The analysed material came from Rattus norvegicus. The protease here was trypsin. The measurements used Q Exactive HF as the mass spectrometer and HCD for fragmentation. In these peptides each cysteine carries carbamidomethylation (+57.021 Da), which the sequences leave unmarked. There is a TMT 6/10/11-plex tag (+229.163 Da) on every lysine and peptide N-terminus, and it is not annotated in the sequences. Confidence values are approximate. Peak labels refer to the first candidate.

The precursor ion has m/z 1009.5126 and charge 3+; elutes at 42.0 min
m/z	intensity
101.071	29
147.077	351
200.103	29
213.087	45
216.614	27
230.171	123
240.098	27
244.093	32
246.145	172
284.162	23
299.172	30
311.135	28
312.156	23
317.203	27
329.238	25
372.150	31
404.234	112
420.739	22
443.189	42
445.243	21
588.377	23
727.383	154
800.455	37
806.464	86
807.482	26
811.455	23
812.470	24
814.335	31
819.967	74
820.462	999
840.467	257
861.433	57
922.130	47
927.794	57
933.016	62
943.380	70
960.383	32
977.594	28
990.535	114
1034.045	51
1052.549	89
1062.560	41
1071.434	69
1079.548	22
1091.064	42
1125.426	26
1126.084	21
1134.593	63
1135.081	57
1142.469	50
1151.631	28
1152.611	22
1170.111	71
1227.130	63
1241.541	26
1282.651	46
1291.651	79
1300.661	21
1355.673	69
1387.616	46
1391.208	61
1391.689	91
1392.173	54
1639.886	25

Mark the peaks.
820.462  b11++
147.077  y1
840.467  b6
246.145  y2
727.383  b5
230.171  tag ion
990.535  b14++
404.234  b2
1052.549  b8
1291.651  b21++
1170.111  b19++
1355.673  b22++
1227.130  b20++
1134.593  b18++
933.016  b13++
1391.208  b23++
1034.045  b15++
1387.616  y14
1282.651  b10
213.087  int(PD)
443.189  int(ANEQ)
1091.064  b17++
1062.560  b16++
800.455  int(PDVMK)
244.093  int(QD)
372.150  int(NEQ)
299.172  y3-H2O
101.071  immonium Q
200.103  int(QA)
1151.631  b9
317.203  b1
812.470  a6
312.156  int(PDV)
588.377  int(VMK)
811.455  b11-H2O++
1126.084  b18-NH3++
445.243  y4

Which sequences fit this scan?
SSPPELPDVMKPQDSGGSANEQAVQ
Match probability: 99%

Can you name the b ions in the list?
b1, b2, b5, b6, b8, b9, b10, b11, b13, b14, b15, b16, b17, b18, b19, b20, b21, b22 and b23.

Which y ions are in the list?
y1, y2, y4 and y14.

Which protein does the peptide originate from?
Elongin-B (Elob, P62870), residues 94 to 118 (not unique: other genes encoding it, 2).

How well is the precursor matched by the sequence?
Computed m/z 1009.5096, giving +3.0 ppm error.